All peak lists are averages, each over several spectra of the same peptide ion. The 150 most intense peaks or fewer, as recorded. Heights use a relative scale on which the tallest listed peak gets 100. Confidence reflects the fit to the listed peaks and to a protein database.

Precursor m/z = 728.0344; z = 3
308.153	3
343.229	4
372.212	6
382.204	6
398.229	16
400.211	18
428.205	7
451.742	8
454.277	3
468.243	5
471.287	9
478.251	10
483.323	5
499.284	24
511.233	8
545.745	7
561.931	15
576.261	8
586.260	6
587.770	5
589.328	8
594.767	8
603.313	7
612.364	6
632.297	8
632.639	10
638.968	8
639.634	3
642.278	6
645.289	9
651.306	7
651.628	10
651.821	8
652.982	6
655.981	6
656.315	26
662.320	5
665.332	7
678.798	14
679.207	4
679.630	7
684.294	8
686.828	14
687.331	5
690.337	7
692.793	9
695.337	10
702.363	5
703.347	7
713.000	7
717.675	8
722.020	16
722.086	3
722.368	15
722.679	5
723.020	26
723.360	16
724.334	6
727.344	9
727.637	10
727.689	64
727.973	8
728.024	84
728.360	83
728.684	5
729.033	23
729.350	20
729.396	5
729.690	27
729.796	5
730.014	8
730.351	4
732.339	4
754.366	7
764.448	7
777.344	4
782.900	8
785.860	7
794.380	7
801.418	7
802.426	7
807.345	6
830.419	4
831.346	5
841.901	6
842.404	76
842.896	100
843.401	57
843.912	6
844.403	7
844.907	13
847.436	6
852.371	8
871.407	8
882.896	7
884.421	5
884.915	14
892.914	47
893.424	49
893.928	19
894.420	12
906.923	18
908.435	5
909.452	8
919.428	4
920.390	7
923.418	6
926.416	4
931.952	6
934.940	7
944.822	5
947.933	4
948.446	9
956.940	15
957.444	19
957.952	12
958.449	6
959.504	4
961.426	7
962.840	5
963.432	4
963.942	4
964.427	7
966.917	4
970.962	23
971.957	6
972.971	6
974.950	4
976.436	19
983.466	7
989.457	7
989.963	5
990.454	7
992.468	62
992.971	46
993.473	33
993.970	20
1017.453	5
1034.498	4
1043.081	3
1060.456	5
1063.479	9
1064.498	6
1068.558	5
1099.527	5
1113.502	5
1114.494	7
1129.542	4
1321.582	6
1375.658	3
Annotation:
  576.261 y5
  852.371 y7 +EF
  923.418 y8 +A
  1060.456 y9 +H
  651.306 y11++ +QL
  686.828 y12++ +A
  842.404 y15++ +PVD
  892.914 y16++ +T
  956.940 y17++ +Q
  992.468 y18++ +A
  398.229 b4
  499.284 b5 +T
  642.278 y11-H2O++
  884.421 y16-NH3++
  947.933 y17-H2O++
  948.446 y17-NH3++
  983.466 y18-H2O++
  931.952 b18-NH3++
  471.287 a5
  722.020 p-H2O+++
  722.368 p-NH3+++
  728.024 p+++
  400.211 internal-VAQT
  428.205 internal-DAQL
  687.331 y12++ isotope
  728.360 p+++ isotope
  728.684 p+++ 2nd isotope
  842.896 y15++ isotope
  843.401 y15++ 2nd isotope
  843.912 y15++ 3rd isotope
  893.424 y16++ isotope
  893.928 y16++ 2nd isotope
  894.420 y16++ 3rd isotope
  957.444 y17++ isotope
  957.952 y17++ 2nd isotope
  958.449 y17++ 3rd isotope
  992.971 y18++ isotope
  993.473 y18++ 2nd isotope
  993.970 y18++ 3rd isotope
Possible sequences: {"VVAQTPVDAQLHAEFEGSQR": 0.99}
Formula: C94H148N28O32
Share of listed intensity explained: 51%
Order not shown by the fragments: P6-D8, Q10-L11, E14-F15, E16-R20

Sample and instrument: The sample was sourced from Zea mays. Which fragmentation method? CID.